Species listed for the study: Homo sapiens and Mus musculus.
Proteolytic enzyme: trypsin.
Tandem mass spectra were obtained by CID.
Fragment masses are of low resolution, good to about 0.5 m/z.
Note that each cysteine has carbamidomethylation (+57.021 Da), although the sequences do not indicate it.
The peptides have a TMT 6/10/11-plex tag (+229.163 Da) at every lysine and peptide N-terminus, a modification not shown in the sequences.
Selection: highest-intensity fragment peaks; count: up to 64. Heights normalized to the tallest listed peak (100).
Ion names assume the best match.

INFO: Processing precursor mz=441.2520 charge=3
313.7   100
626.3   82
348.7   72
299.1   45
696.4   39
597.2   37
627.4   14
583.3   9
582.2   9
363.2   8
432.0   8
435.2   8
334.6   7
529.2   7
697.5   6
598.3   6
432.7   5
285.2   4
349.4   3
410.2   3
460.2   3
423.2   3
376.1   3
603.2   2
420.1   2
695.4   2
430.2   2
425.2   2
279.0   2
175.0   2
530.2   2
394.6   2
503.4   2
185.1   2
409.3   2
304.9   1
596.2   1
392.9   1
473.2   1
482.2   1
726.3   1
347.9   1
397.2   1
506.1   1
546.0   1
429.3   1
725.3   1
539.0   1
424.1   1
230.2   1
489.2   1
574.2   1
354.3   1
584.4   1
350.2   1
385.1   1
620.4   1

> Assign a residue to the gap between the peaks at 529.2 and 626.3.
The spacing comes out at 97.1. That corresponds to proline (P), residue mass 97.1.

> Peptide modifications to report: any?
Modifications to report: none.

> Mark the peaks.
  529.2 y5
  626.3 y6
  313.7 y6++
  363.2 y7++
  460.2 b2
  597.2 b3
  299.1 b3++
  696.4 b4
  348.7 b4++
  530.2 y5 isotope
  598.3 b3 isotope
  627.4 y6 isotope
  697.5 b4 isotope

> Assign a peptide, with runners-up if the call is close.
TEHVPSGPLR - 98%

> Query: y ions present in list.
y5, y6 and y7.

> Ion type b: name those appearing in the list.
b2, b3 and b4.